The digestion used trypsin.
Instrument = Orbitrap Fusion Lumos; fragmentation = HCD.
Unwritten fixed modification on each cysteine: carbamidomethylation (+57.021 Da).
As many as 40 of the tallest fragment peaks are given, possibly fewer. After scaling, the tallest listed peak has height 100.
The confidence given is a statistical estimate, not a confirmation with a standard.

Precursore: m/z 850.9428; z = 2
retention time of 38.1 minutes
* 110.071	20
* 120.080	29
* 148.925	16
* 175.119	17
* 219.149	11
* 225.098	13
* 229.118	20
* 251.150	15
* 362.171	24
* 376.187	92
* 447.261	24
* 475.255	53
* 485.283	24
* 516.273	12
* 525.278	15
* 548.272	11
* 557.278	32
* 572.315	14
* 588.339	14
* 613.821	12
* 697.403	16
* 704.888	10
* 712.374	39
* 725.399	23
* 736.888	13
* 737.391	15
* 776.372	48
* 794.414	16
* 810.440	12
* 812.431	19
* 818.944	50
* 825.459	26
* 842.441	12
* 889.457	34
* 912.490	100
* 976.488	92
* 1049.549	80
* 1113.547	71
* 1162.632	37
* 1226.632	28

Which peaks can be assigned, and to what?
175.119 y(1), 485.283 y(4), 572.315 y(5), 776.372 y(7), 889.457 y(8), 976.488 y(9), 1113.547 y(10), 557.278 y(10)(2+), 1226.632 y(11), 613.821 y(11)(2+), 736.888 y(13)(2+), 229.118 b(2), 376.187 b(3), 475.255 b(4), 588.339 b(5), 725.399 b(6), 812.431 b(7), 712.374 y(7)-64, 825.459 y(8)-64, 912.490 y(9)-64, 1049.549 y(10)-64, 525.278 y(10)-64(2+), 548.272 y(10)-18(2+), 1162.632 y(11)-64, 704.888 y(13)-64(2+), 447.261 a(4), 697.403 a(6), 818.944 prec-64(2+), 225.098 int(HS), 251.150 int(LH), 362.171 int(DFV), 110.071 imm(H), 120.080 imm(F), 737.391 y(13)(2+) 13C

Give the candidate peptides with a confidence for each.
* IDFVLHSIGM[+15.9949]SPNVR | confident, 99%

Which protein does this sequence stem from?
Enoyl-[acyl-carrier-protein] reductase [NADH] (CLI71_03155, A0A1P8JJZ2), residues 88 to 102; number of other genes with the same peptide: 4.

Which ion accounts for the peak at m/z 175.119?
Assignment for m/z 175.119: y(1), i.e. the last residue (R), charge 1+.